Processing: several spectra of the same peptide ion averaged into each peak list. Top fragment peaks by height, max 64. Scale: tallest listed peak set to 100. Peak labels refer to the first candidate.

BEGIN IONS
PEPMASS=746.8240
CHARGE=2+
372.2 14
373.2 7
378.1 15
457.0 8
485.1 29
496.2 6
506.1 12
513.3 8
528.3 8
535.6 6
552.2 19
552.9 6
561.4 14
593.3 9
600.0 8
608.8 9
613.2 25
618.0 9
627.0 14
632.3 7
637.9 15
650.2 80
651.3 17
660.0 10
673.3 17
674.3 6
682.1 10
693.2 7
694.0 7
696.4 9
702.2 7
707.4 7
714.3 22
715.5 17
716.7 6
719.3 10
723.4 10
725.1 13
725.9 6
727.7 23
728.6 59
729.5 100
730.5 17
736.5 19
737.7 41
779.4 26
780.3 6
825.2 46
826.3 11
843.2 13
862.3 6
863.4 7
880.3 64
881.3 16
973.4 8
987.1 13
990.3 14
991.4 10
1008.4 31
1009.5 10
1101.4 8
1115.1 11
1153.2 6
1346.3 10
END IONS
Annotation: 378.1 (y3), 506.1 (y4), 593.3 (y5), 650.2 (y6), 779.4 (y7), 880.3 (y8), 1008.4 (y9), 561.4 (y10++), 627.0 (y11++), 372.2 (b3), 485.1 (b4), 613.2 (b5), 714.3 (b6), 843.2 (b7), 632.3 (y6-H2O), 862.3 (y8-H2O), 863.4 (y8-NH3), 825.2 (b7-H2O), 737.7 (parent-H2O++), 651.3 (y6 iso1), 780.3 (y7 iso1), 881.3 (y8 iso1), 1009.5 (y9 iso1)
First choice: Q[Gln->pyro-Glu]EMLQTEGSQC[Carbamidomethyl]AK, high
Modifications: cyclisation to pyroglutamate on Q1 and carbamidomethylation on C11 | Formula: C59H97N17O24S2 | Theoretical neutral mass: 1491.6334 Da | Intensity explained: 49% | Backbone bonds with an ion: 9 of 12 | Residues the ladder does not order: Q1-E2, C11-K13

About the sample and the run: In terms of species, the sample is from Rattus norvegicus. Fragmentation = CID. Fragments were measured at unit resolution, so match them within 0.5 m/z.